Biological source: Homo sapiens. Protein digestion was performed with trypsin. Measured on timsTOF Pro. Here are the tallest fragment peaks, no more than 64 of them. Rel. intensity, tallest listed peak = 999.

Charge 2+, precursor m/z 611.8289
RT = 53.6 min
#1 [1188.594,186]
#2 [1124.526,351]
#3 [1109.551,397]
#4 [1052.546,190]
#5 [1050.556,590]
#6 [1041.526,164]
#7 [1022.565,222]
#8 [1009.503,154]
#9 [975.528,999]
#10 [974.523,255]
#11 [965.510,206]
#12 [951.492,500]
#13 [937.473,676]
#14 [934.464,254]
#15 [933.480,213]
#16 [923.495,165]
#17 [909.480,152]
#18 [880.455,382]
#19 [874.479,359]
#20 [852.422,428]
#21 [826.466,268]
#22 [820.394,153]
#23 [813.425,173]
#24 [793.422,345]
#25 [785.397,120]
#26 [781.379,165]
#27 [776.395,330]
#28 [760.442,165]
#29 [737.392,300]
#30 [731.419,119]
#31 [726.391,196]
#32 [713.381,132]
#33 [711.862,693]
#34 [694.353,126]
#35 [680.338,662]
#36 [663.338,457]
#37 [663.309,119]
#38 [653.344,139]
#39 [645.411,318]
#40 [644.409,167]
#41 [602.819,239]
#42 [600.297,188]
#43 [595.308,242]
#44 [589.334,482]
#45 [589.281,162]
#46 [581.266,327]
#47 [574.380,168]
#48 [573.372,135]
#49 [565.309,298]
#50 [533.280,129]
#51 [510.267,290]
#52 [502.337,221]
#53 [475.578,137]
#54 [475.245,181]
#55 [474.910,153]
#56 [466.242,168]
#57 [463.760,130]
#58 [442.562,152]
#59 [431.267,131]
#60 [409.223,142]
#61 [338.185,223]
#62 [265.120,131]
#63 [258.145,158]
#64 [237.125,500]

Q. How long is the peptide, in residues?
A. It has 12 residues.

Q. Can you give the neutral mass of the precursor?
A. First m/z − 1.00728, then × 2: 1221.643 Da.

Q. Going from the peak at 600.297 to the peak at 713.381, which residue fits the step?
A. The distance between the peaks is 113.084, which fits the residue mass of leucine or isoleucine (L/I), 113.084.

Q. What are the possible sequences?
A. IGSLDNITHVPG
How sure: 99%

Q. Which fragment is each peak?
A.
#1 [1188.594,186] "none"
#2 [1124.526,351] "none"
#3 [1109.551,397] "y11+"
#4 [1052.546,190] "y10+"
#5 [1050.556,590] "b10+"
#6 [1041.526,164] "none"
#7 [1022.565,222] "a10+"
#8 [1009.503,154] "none"
#9 [975.528,999] "none"
#10 [974.523,255] "none"
#11 [965.510,206] "y9+"
#12 [951.492,500] "b9+"
#13 [937.473,676] "none"
#14 [934.464,254] "b9-NH3+"
#15 [933.480,213] "b9-H2O+"
#16 [923.495,165] "a9+"
#17 [909.480,152] "none"
#18 [880.455,382] "none"
#19 [874.479,359] "none"
#20 [852.422,428] "y8+"
#21 [826.466,268] "none"
#22 [820.394,153] "none"
#23 [813.425,173] "none"
#24 [793.422,345] "none"
#25 [785.397,120] "none"
#26 [781.379,165] "none"
#27 [776.395,330] "none"
#28 [760.442,165] "none"
#29 [737.392,300] "y7+"
#30 [731.419,119] "none"
#31 [726.391,196] "none"
#32 [713.381,132] "b7+"
#33 [711.862,693] "none"
#34 [694.353,126] "none"
#35 [680.338,662] "none"
#36 [663.338,457] "none"
#37 [663.309,119] "none"
#38 [653.344,139] "none"
#39 [645.411,318] "none"
#40 [644.409,167] "none"
#41 [602.819,239] "precursor-H2O++"
#42 [600.297,188] "b6+"
#43 [595.308,242] "none"
#44 [589.334,482] "none"
#45 [589.281,162] "none"
#46 [581.266,327] "none"
#47 [574.380,168] "none"
#48 [573.372,135] "none"
#49 [565.309,298] "b11-H2O++"
#50 [533.280,129] "none"
#51 [510.267,290] "y5+"
#52 [502.337,221] "none"
#53 [475.578,137] "none"
#54 [475.245,181] "none"
#55 [474.910,153] "none"
#56 [466.242,168] "internal-NITH"
#57 [463.760,130] "none"
#58 [442.562,152] "none"
#59 [431.267,131] "none"
#60 [409.223,142] "y4+"
#61 [338.185,223] "internal-THV"
#62 [265.120,131] "none"
#63 [258.145,158] "b3+"
#64 [237.125,500] "none"

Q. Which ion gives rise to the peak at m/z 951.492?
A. m/z 951.492 is b9+: the first 9 residues (IGSLDNITH), charge 1+.